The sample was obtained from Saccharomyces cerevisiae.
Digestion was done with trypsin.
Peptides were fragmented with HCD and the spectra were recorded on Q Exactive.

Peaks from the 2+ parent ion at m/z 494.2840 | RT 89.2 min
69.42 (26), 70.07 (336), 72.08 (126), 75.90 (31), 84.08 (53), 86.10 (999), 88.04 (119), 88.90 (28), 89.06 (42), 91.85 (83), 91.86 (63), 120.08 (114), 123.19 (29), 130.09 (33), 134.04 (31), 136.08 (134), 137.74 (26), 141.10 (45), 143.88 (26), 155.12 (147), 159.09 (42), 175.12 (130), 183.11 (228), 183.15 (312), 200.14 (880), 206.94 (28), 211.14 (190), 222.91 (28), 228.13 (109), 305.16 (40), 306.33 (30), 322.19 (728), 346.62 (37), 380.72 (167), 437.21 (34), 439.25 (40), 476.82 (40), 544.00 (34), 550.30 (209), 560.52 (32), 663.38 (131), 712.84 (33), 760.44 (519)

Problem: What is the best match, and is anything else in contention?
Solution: NLPLLDFR [0.99]

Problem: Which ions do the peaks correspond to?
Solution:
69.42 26 unassigned
70.07 336 Imm-P
72.08 126 unassigned
75.90 31 unassigned
84.08 53 unassigned
86.10 999 Imm-L/I
88.04 119 Imm-D
88.90 28 unassigned
89.06 42 unassigned
91.85 83 unassigned
91.86 63 unassigned
120.08 114 Imm-F
123.19 29 unassigned
130.09 33 unassigned
134.04 31 unassigned
136.08 134 unassigned
137.74 26 unassigned
141.10 45 unassigned
143.88 26 unassigned
155.12 147 unassigned
159.09 42 unassigned
175.12 130 y1
183.11 228 unassigned
183.15 312 internal-LP-CO
200.14 880 a2
206.94 28 unassigned
211.14 190 internal-LP
222.91 28 unassigned
228.13 109 b2
305.16 40 y2-NH3
306.33 30 unassigned
322.19 728 y2
346.62 37 unassigned
380.72 167 y6^2
437.21 34 y3
439.25 40 internal-PLLD
476.82 40 unassigned
544.00 34 unassigned
550.30 209 y4
560.52 32 unassigned
663.38 131 y5
712.84 33 unassigned
760.44 519 y6